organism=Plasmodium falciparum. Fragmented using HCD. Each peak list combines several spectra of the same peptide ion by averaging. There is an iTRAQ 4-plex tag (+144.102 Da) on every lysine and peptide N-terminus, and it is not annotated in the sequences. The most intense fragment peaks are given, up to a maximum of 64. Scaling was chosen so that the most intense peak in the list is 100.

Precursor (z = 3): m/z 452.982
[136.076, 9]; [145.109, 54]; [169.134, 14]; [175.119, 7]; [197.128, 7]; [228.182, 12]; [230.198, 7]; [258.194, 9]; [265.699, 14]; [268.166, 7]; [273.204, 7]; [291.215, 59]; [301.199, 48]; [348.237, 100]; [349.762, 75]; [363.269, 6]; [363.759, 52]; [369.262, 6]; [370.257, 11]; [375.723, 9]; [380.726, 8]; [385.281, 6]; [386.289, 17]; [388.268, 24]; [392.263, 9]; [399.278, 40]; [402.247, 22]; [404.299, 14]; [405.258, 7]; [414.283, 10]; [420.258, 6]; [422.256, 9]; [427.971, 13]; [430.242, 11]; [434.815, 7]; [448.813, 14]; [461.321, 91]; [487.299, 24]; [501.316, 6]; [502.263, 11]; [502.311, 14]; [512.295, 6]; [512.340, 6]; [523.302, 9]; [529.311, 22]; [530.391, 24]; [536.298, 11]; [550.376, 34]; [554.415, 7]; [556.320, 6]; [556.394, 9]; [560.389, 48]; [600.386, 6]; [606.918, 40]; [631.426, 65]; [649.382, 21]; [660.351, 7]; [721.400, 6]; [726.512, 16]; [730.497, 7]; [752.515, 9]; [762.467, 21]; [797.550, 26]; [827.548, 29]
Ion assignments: cleaved tag (145.109) | internal-PV-CO (169.134) | internal-PV (197.128) | a(1) (230.198) | b(1) (258.194) | b(2)++ (265.699) | internal-PVA (268.166) | y(2) (348.237) | b(4)++ (363.759) | internal-KP (370.257) | internal-IK (386.289) | b(5)++ (399.278) | b(6)++ (448.813) | y(3) (461.321) | b(2) (530.391) | y(8)++ (550.376) | internal-AVIK (556.394) | y(4) (560.389) | y(5) (631.426) | b(4) (726.512) | y(6) (730.497) | internal-PVAVIK (752.515) | b(5) (797.550) | y(7) (827.548)
Best candidate: LKPVAVIKG
Probability correct: 99%
Mods: only the fixed ones | Formula: C56[13C]9H117N14[15N]3O13 | Theoretical neutral mass: 1355.9230 Da | Share of listed intensity explained: 54% | Cleavages seen: 7 of 8 | From protein: RNA-splicing ligase RtcB homolog (RTCB, Q8IIU6)